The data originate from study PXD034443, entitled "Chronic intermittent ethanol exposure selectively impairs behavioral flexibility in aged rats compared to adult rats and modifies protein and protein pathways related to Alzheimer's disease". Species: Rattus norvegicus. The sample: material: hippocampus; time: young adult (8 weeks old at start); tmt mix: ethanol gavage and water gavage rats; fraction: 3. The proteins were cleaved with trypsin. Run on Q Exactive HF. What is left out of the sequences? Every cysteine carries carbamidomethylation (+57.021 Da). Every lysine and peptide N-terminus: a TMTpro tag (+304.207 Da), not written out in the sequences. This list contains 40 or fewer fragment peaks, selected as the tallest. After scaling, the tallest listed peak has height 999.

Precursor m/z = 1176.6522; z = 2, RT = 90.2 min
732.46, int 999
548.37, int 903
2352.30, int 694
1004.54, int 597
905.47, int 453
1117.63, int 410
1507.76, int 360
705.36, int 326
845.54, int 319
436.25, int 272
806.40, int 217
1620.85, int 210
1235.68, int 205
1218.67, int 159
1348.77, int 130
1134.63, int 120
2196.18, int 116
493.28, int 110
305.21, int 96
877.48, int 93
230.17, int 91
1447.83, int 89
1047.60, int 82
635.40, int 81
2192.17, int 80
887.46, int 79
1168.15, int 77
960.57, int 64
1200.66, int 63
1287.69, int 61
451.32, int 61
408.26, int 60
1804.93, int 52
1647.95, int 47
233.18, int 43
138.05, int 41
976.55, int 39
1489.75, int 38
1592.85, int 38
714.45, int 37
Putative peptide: MGPDTVVITSSDLPSPK [near certain]
PTMs: only the fixed ones
Chemical formula: C91[13C]14H176N20[15N]4O33S
Intensity explained: 95%
Bonds covered: 15 of 16
Order taken from the database: P3-D4
Fragment annotation: {"305.21": "intact tag", "408.26": "a_1", "436.25": "b_1", "451.32": "y_1", "493.28": "b_2", "548.37": "y_2", "635.40": "y_3", "705.36": "b_4", "714.45": "y_4-H2O", "732.46": "y_4", "806.40": "b_5", "845.54": "y_5", "877.48": "a_6", "887.46": "b_6-H2O", "905.47": "b_6", "960.57": "y_6", "976.55": "a_7", "1004.54": "b_7", "1047.60": "y_7", "1117.63": "b_8", "1134.63": "y_8", "1168.15": "p-NH3²⁺", "1200.66": "b_9-H2O", "1218.67": "b_9", "1235.68": "y_9", "1287.69": "b_10-H2O", "1348.77": "y_10", "1447.83": "y_11", "1489.75": "b_12-H2O", "1507.76": "b_12", "1592.85": "a_13", "1620.85": "b_13", "1647.95": "y_13", "1804.93": "b_15", "2352.30": "p"}